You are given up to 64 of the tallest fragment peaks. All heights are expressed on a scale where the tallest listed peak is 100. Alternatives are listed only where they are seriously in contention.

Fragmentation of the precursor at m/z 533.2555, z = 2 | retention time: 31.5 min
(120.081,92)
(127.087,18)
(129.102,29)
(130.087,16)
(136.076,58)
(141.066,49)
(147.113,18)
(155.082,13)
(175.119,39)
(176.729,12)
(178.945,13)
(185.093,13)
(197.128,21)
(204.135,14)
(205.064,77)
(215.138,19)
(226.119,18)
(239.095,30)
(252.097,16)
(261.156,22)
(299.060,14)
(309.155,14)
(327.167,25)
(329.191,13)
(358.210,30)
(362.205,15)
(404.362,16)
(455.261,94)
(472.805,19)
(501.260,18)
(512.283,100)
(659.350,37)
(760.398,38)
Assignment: M(ox)GTTFGPPGGK - 0.99
Modifications: oxidation on M1; Chemical formula: C46H72N12O15S; Matched intensity: 67%; Backbone bonds with an ion: 9 of 10; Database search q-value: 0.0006; Protein: Dynein (PTSG_09935, F2UNK1); Location: 2835-2845; Measured neutral mass: 1064.496 Da; Stretches of unproven order: M1-G2
Explained peaks: [(147.113, "y1"), (204.135, "y2"), (261.156, "y3"), (358.210, "y4"), (455.261, "y5"), (512.283, "y6"), (659.350, "y7"), (760.398, "y8"), (205.064, "b2"), (129.102, "y1-H2O"), (130.087, "y1-NH3"), (141.066, "b2-CH4SO"), (501.260, "precursor-CH4SO^2+"), (127.087, "internal-GP-CO"), (155.082, "internal-GP"), (309.155, "internal-GPPG"), (120.081, "imm. F")]

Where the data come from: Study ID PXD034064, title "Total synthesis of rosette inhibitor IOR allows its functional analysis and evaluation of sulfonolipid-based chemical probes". Enzyme used for proteolysis: trypsin.